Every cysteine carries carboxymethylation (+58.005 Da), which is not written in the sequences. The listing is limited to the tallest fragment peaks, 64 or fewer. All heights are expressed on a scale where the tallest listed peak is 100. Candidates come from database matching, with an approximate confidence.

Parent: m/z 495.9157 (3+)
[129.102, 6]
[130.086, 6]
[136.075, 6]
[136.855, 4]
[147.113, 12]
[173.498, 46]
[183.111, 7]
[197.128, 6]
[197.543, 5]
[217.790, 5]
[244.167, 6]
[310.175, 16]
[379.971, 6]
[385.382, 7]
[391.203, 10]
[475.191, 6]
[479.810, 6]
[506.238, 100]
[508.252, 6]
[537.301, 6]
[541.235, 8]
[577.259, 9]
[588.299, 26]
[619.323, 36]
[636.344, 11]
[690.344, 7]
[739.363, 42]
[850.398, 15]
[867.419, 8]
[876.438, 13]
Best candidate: RAYDLQSDNLYK (confidence 0.99)
Molecular formula: C65H100N18O22
Calculated monoisotopic mass: 1484.7260 Da
Precursor error: -0.5 ppm
Intensity explained: 59%
Bond coverage: 7 of 11
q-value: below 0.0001
Measured neutral mass: 1484.725 Da
Residues whose order the peaks leave open: R1-Y3, S7-D8, N9-L10
Explained peaks:
m/z 147.11: y_1 +K
m/z 310.18: y_2 +Y
m/z 537.30: y_4 +NL
m/z 739.36: y_6 +SD
m/z 867.42: y_7 +Q
m/z 391.20: b_3 +RAY
m/z 506.24: b_4 +D
m/z 619.32: b_5 +L
m/z 129.10: y_1-H2O
m/z 130.09: y_1-NH3
m/z 850.40: y_7-NH3
m/z 136.08: Imm-Y

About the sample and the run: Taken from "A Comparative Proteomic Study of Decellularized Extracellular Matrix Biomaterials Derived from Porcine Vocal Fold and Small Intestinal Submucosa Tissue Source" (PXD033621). Source organism: Sus scrofa. Recorded for this sample: material: vocal fold; treatment: native (not decellularized). Proteolysis was carried out with trypsin. The mass spectrometer was Orbitrap Fusion.